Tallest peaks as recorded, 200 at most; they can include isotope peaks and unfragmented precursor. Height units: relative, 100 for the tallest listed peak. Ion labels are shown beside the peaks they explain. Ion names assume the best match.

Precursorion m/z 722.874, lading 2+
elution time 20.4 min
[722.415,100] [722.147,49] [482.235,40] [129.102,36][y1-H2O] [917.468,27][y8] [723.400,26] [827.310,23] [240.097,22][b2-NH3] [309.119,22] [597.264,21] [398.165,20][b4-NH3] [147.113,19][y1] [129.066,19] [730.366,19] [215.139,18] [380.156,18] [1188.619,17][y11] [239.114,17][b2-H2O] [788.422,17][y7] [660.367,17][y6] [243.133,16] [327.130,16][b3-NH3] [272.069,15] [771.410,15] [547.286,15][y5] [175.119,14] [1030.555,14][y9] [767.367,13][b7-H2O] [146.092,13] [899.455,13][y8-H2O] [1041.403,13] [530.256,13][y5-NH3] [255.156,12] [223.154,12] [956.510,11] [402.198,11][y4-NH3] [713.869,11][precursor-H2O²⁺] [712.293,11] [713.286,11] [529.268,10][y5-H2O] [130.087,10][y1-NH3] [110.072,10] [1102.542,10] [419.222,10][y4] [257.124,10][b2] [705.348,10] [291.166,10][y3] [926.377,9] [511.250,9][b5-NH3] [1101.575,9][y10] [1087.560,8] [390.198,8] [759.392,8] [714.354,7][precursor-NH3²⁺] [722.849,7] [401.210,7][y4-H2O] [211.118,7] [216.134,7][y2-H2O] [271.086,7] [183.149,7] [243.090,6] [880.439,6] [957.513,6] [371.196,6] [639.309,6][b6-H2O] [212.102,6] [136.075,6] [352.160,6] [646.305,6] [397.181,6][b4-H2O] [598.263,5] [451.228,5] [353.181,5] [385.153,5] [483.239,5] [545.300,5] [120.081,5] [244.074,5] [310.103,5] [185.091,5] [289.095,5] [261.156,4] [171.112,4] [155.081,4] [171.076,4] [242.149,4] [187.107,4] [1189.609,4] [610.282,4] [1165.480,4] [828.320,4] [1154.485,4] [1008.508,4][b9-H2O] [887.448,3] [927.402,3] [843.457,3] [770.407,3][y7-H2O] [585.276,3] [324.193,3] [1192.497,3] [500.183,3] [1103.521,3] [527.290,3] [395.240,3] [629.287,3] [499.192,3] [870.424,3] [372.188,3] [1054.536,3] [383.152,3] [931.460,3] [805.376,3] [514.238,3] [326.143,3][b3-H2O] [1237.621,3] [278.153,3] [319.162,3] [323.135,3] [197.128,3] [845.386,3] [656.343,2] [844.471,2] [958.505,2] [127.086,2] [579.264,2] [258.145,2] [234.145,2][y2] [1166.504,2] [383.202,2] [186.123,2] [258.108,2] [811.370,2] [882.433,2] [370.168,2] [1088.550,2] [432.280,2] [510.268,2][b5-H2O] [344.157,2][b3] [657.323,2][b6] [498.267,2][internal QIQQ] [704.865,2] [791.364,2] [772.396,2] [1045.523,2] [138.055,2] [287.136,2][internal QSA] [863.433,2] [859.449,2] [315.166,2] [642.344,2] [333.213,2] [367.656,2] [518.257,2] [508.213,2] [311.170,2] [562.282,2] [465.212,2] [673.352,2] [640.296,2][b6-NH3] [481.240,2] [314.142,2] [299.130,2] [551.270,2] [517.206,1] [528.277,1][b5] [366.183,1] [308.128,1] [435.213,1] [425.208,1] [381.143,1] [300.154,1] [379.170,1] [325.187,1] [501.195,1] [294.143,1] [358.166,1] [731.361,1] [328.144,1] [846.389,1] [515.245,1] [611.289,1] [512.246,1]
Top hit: QQSALEQIQQGSK [very strong]
Backbone bonds with an ion: 11 of 12
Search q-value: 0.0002
Protein: Mediator of RNA polymerase II transcription subunit 15 (100578586, A0A7M7LN97)
Residues: 396-408
Species: Apis mellifera
Order taken from the database: none

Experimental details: organism=Apis mellifera. Nurse bee antennae homogenized in liquid nitrogen, urea/thiourea/CHAPS lysis, trypsin digestion, high pH reversed-phase fractionation into 7 fractions; nano-LC-MS/MS on Q Exactive HF with EASY-nLC 1200; label-free quantification in PEAKS. Proteolysis: trypsin.